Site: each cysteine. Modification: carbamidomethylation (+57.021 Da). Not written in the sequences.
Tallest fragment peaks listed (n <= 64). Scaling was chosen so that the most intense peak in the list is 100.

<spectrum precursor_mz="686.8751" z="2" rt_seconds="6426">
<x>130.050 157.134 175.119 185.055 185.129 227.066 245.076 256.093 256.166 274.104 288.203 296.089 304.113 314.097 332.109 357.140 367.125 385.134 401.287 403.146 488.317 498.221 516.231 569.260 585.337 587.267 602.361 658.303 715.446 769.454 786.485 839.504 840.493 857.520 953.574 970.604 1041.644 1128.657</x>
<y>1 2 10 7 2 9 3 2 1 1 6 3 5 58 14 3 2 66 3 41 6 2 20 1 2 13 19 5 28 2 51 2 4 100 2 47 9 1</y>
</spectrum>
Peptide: (+42.01)-SDSAIAALNSLLR (99%)
Calculated monoisotopic mass: 1371.7358 Da
Mass error: -0.1 ppm
Explained intensity: 97%
Bonds covered: 12 of 12
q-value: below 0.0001
Taxon: Sordaria macrospora
Precursor neutral mass: 1371.736 Da
Annotation: y1 +R (175.12) | y2 +L (288.20) | y3 +L (401.29) | y4 +S (488.32) | y5 +N (602.36) | y6 +L (715.45) | y7 +A (786.49) | y8 +A (857.52) | y9 +I (970.60) | y10 +A (1041.64) | b1 +(+42.01)-S (130.05) | b2 +D (245.08) | b3 +S (332.11) | b4 +A (403.15) | b5 +I (516.23) | b6 +A (587.27) | b7 +A (658.30) | y5-NH3 (585.34) | y7-NH3 (769.45) | y8-H2O (839.50) | y8-NH3 (840.49) | y9-NH3 (953.57) | b2-H2O (227.07) | b3-H2O (314.10) | b4-H2O (385.13) | b5-H2O (498.22) | b6-H2O (569.26) | a3 (304.11) | internal-AI-CO (157.13) | internal-AI (185.13) | internal-DSA-H2O (256.09) | internal-AIA (256.17) | internal-DSA (274.10)

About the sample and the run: Species: Sordaria macrospora. The sample: strain: R19027 (wild type); genotype: wild type; genome: PRJNA391581; material: mycelium; time: 7 days; medium: BMM liquid medium; method: trypsin digestion, pH 8. The peptides result from digestion with trypsin.